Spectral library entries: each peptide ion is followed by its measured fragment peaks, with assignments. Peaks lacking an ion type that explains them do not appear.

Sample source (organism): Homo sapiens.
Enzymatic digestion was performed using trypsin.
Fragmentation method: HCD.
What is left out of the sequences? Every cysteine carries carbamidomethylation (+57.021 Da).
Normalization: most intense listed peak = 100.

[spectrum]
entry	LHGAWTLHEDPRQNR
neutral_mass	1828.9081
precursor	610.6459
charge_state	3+
m/z,intensidad,asignación
110.072,10,imm. H
175.119,3,y1
195.089,2,int. HG
223.156,9,a2
251.151,31,b2
308.172,4,b3
327.178,5,y5-NH3 2+
335.692,100,y5 2+
379.210,3,b4
382.135,4,int. HED
495.221,2,int. LHED
496.266,2,int. PRQN
526.259,2,y8 2+
572.951,16,y14 3+
573.285,19,y14 3+ 13C
633.322,5,y10 2+
648.327,1,b6-H2O
653.353,8,y5-NH3
666.338,4,b6
670.377,26,y5
726.363,5,y11 2+
761.878,5,y12 2+
781.383,1,y13-H2O 2+
781.882,3,y13-NH3 2+
790.392,43,y13 2+
1160.555,12,b10
Confidence: secure

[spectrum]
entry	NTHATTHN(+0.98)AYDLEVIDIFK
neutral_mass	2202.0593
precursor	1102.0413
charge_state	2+
m/z,intensidad,asignación
201.122,5,int. DL-CO
209.103,16,int. HA
229.117,7,int. DL
276.169,12,y2-H2O
294.181,61,y2
335.145,14,b3-H2O
353.157,41,b3
407.266,32,y3
424.192,40,b4
457.231,11,int. DLEV
507.230,5,b5-H2O
522.292,52,y4
525.240,26,b5
608.280,19,b6-H2O
614.254,40,b11 2+
626.289,15,b6
635.376,25,y5
670.798,14,b12 2+
726.318,5,b13-H2O 2+
726.812,10,b13-NH3 2+
734.445,18,y6
735.318,100,b13 2+
745.338,10,b7-H2O
763.351,5,b7
775.855,5,b14-H2O 2+
784.849,42,b14 2+
841.395,11,b15 2+
863.488,6,y7
878.377,29,b8
889.902,6,b16-H2O 2+
890.405,15,b16-NH3 2+
898.905,64,b16 2+
925.958,5,y16 2+
949.418,16,b9
955.449,6,b17 2+
955.948,10,b17 2+ 13C
976.562,16,y8
994.494,31,y17 2+
1028.999,5,b18 2+
1091.592,12,y9
1093.036,26,parent-H2O 2+
1093.533,65,parent-NH3 2+
1112.475,14,b10
1227.495,21,b11
1254.672,6,y10
1325.708,24,y11
1340.592,13,b12
1440.732,21,y12
1469.645,22,b13
1568.702,12,b14
1569.707,17,b14 13C
1577.775,28,y13
1678.808,19,y14
1681.795,14,b15
1762.855,5,y15-NH3
1779.875,30,y15
1796.809,22,b16
1797.821,27,b16 13C
1850.925,15,y16
1909.893,5,b17
Confidence: secure

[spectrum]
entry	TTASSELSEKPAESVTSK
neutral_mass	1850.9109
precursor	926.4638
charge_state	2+
m/z,intensidad,asignación
129.102,20,y1-H2O
130.086,7,y1-NH3
147.112,7,y1
185.092,10,b2-H2O
203.103,7,b2
216.133,4,y2-H2O
234.145,31,y2
256.129,22,b3-H2O
298.141,10,int. PAE
335.193,38,y3
343.160,6,b4-H2O
361.172,6,b4
434.258,6,y4
521.294,29,y5
559.239,17,b6-H2O
577.249,21,b6
672.321,20,b7-H2O
690.328,7,b7
759.354,6,b8-H2O
789.891,9,y15 2+
818.423,100,y8
825.416,17,y16 2+
825.915,28,y16 2+ 13C
906.412,8,b9
917.462,34,parent-H2O 2+
946.515,42,y9
1034.502,10,b10
1075.563,19,y10
1162.595,76,y11
1275.674,45,y12
1404.739,8,y13
Confidence: secure

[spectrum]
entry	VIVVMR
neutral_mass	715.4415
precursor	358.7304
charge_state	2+
m/z,intensidad,asignación
158.093,3,y1-NH3
171.150,4,int. VV-CO
175.120,14,y1
185.166,49,a2
199.145,4,int. VV
213.161,17,b2
289.134,13,y2-NH3
306.161,6,y2
388.205,2,y3-NH3
405.230,22,y3
504.299,100,y4
617.383,17,y5
Confidence: secure

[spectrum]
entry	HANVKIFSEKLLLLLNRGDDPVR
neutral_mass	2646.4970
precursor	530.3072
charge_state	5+
m/z,intensidad,asignación
110.072,11,imm. H
120.081,6,imm. F
175.119,14,y1
181.109,3,a2
199.180,20,int. LL-CO
209.103,16,b2
227.175,13,int. LL
233.165,6,int. IF-CO
261.158,4,int. IF
275.658,2,b5 2+
305.135,8,b3-H2O
323.146,8,b3
323.195,7,b6-H2O 2+
332.200,10,b6 2+
340.259,2,int. LLL
353.228,2,y3-H2O
371.240,100,y3
394.220,7,a4
404.202,2,b4-H2O
405.734,2,b7 2+
422.214,27,b4
458.262,2,int. SEKL
460.938,2,b12 3+
461.272,2,b12 3+ 13C
464.735,4,y8 2+
468.354,2,int. KLLL
486.268,12,y4
513.771,2,b9 2+
514.275,2,b9 2+ 13C
521.275,19,y9 2+
532.301,1,b5-H2O
550.309,14,b5
577.818,39,b10 2+
613.356,2,y16 3+
625.354,4,b11-H2O 2+
634.360,36,b11 2+
645.381,3,b6-H2O
658.319,2,y6
662.379,6,y17 3+
690.902,22,b12 2+
700.066,3,y18 3+
700.407,5,y18 3+ 13C
747.445,7,b13 2+
747.946,9,b13 2+ 13C
Confidence: secure